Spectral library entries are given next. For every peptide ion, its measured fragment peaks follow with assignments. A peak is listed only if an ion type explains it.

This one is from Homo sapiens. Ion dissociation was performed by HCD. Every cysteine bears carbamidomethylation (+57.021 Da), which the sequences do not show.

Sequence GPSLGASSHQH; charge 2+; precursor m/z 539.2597
110.072   264 [immonium H]
127.087   528 [a2]
143.118   59 [internal LG-CO]
155.082   520 [b2]
156.076   289 [y1]
157.097   41 [internal PS-CO]
167.082   63 [internal PS-H2O]
171.113   67 [internal LG]
173.129   117 [internal SL-CO]
185.092   67 [internal PS]
201.124   38 [internal SL]
224.103   510 [b3-H2O]
242.114   814 [b3]
266.125   185 [y2-H2O]
267.108   130 [y2-NH3]
284.136   113 [y2]
327.203   258 [a4]
337.187   148 [b4-H2O]
353.155   44 [y7-H2O++]
355.201   59 [b4]
362.163   52 [y7++]
418.704   47 [y8++]
421.193   122 [y3]
440.189   181 [internal SSHQ]
508.226   106 [y4]
510.746   99 [y10++]
530.248   54 [precursor-H2O++]
595.258   224 [y5]
666.296   185 [y6]
705.310   77 [y7-H2O]
706.295   70 [y7-NH3]
723.317   1000 [y7]
836.402   239 [y8]
922.431   41 [b10]
923.433   338 [y9]
Chance of being right: 0.99

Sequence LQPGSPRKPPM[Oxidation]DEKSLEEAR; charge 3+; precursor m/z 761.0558
175.118   18 [y1]
214.155   44 [a2]
225.123   119 [b2-NH3]
242.114   14 [internal PGS]
242.150   304 [b2]
246.155   67 [y2]
375.202   15 [y3]
472.245   12 [y8-H2O++]
623.363   16 [internal PGSPRK]
680.677   605 [y18+++]
704.357   41 [y6]
709.337   17 [y12++]
723.362   33 [y19+++]
739.722   64 [precursor-CH4SO+++]
755.380   30 [precursor-NH3+++]
832.445   22 [y7]
864.517   14 [b8]
899.960   34 [y15++]
939.983   24 [y17-CH4SO++]
943.461   10 [y16++]
961.494   53 [y8]
971.985   20 [y17++]
972.486   44 [y17++ M+1]
988.512   455 [y18-CH4SO++]
1011.502   35 [y18-H2O++]
1012.000   59 [y18-NH3++]
1018.501   13 [b18++]
1020.510   1000 [y18++]
1076.530   14 [y9]
Chance of being right: 0.99

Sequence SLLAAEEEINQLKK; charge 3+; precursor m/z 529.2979
115.087   75 [internal AA-CO]
129.102   260 [y1-H2O]
130.087   74 [y1-NH3]
143.082   78 [internal AA]
147.113   142 [y1]
157.134   258 [internal LA-CO]
173.093   80 [internal AE-CO]
173.129   1000 [a2]
185.128   250 [internal LA]
201.086   102 [internal AE]
201.123   275 [b2]
241.082   37 [internal EE-H2O]
243.110   57 [internal NQ]
256.166   50 [internal LAA]
259.091   63 [internal EE]
272.124   33 [internal AAE]
275.207   80 [y2]
314.207   31 [b3]
356.194   57 [internal INQ]
388.292   35 [y3]
492.280   47 [y8-H2O++]
501.287   30 [y8++]
556.801   53 [y9-H2O++]
565.808   42 [y9++]
601.326   66 [y10++]
630.393   92 [y5]
636.847   38 [y11++]
637.348   41 [y11++ M+1]
693.390   27 [y12++]
743.476   99 [y6]
1001.563   113 [y8]
1130.605   56 [y9]
1201.643   44 [y10]
Chance of being right: 0.99

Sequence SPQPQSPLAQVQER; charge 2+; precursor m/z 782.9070
157.097   114 [a2]
157.108   11 [y1-H2O]
175.118   84 [y1]
185.092   64 [b2]
198.086   16 [internal QS-H2O]
198.125   13 [internal PQ-CO]
216.097   19 [internal QS]
226.118   277 [internal PQ]
295.139   68 [b3-H2O]
296.121   28 [b3-NH3]
304.160   17 [y2]
313.150   244 [b3]
432.220   114 [y3]
470.762   28 [y8++]
514.276   31 [y9++]
531.288   120 [y4]
538.263   21 [b5]
617.826   23 [y11-H2O++]
626.834   204 [y11++]
642.316   27 [y5-NH3]
659.346   141 [y5]
681.860   208 [y12-H2O++]
730.383   265 [y6]
843.471   40 [y7]
940.518   765 [y8]
1027.554   423 [y9]
1138.592   36 [y10-NH3]
1155.612   125 [y10]
1235.646   28 [y11-NH3]
1252.665   1000 [y11]
1363.704   92 [y12-NH3]
Chance of being right: 0.99

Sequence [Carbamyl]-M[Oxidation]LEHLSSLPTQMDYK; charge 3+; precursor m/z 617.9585
129.102   315 [y1-H2O]
130.086   166 [y1-NH3]
136.076   270 [immonium Y]
147.113   270 [y1]
191.048   308 [b1]
201.123   54 [internal LS]
310.176   652 [y2]
375.134   52 [internal QMD]
425.198   56 [y3]
441.704   555 [y7++]
556.246   79 [y4]
570.233   60 [b4]
573.235   277 [internal PTQMD]
666.290   160 [y5-H2O]
667.284   69 [y5-NH3]
683.320   175 [b5]
684.313   185 [y5]
770.353   147 [b6]
785.351   347 [y6]
839.371   565 [b7-H2O]
857.384   349 [b7]
864.390   340 [y7-H2O]
882.402   1000 [y7]
952.454   269 [b8-H2O]
Chance of being right: 0.99

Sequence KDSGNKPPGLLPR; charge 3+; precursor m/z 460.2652
226.118   187 [b2-H2O]
227.102   33 [b2-NH3]
243.146   44 [internal NK]
244.128   43 [b2]
255.143   58 [y2-NH3]
268.166   23 [internal PGL]
272.170   75 [y2]
307.150   79 [b6-NH3++]
314.132   24 [b3-NH3]
326.710   198 [y6++]
355.674   90 [b7-NH3++]
364.189   117 [b7++]
370.170   33 [b4-H2O]
375.236   497 [y7++]
385.257   40 [y3]
439.284   28 [y8++]
454.587   91 [precursor-NH3+++]
485.199   112 [b5-NH3]
498.334   42 [y4]
502.224   50 [b5]
555.360   200 [y5]
568.331   100 [y11++]
613.298   41 [b6-NH3]
617.327   55 [y12-NH3++]
625.845   189 [y12++]
630.319   195 [b6]
652.413   1000 [y6]
749.465   695 [y7]
Chance of being right: 0.99